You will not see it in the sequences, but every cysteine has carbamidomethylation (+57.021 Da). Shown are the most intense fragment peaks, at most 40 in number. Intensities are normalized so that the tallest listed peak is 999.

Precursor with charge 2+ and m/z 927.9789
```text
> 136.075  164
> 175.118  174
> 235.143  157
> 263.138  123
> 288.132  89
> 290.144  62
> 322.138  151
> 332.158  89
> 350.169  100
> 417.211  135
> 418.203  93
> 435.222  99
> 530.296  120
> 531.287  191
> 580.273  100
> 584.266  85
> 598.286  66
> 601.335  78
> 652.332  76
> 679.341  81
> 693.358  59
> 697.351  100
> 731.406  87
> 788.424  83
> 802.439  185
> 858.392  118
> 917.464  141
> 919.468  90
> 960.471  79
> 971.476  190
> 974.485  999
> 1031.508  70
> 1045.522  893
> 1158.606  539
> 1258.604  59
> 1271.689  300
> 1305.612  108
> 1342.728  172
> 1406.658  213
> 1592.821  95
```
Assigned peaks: none
Peptide call: no reliable match

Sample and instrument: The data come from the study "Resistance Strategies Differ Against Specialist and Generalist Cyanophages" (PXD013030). Sample conditions: organism: Synechococcus; treatment: cyanophage infection. The sample was digested using trypsin. Run on Q Exactive, fragmented with HCD.